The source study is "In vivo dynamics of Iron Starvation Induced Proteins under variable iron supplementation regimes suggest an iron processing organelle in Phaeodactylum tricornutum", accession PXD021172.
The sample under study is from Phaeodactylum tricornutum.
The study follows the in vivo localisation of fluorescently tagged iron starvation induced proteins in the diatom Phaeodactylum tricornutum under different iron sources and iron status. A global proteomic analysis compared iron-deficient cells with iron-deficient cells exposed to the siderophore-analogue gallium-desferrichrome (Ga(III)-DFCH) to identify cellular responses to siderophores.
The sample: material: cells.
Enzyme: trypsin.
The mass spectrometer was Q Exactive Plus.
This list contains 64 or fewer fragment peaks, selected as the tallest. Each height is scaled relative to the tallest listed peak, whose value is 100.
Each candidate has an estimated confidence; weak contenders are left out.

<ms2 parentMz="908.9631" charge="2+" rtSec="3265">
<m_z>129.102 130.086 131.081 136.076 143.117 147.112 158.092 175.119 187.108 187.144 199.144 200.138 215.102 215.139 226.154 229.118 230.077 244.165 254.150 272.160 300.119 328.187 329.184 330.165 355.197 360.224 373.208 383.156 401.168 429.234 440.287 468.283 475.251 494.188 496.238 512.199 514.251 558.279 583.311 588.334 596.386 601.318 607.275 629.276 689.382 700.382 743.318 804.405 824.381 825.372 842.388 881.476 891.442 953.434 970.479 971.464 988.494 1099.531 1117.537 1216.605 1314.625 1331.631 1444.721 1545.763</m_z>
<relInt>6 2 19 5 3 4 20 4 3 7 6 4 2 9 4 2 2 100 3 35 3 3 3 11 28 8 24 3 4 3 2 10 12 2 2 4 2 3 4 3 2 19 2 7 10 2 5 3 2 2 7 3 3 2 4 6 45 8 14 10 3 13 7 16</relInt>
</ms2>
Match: [Carbamidomethyl]-TITLDVEPSDTIDNVK (confidence 60%); or something unlisted (confidence 40%)
Peak labels: y1-H2O+ (129.102), y1-NH3+ (130.086), a1+ (131.081), y1+ (147.112), DV-CO internal (187.108), IT-CO internal (187.144), DV internal (215.102), IT internal (215.139), LD internal (229.118), DN internal (230.077), a2+ (244.165), b2-H2O+ (254.150), b2+ (272.160), PSD internal (300.119), LDV internal (328.187), TLD internal (330.165), b3-H2O+ (355.197), y3+ (360.224), b3+ (373.208), PSDT internal (401.168), TLDV internal (429.234), b4-H2O+ (468.283), y4+ (475.251), PSDTI internal (514.251), b5-H2O+ (583.311), y5+ (588.334), b5+ (601.318), PSDTID internal (629.276), y6+ (689.382), b6+ (700.382), y7+ (804.405), y8+ (891.442), y9-H2O+ (970.479), y9-NH3+ (971.464), y9+ (988.494), y10-H2O+ (1099.531), y10+ (1117.537), y11+ (1216.605), y12+ (1331.631), y13+ (1444.721), y14+ (1545.763)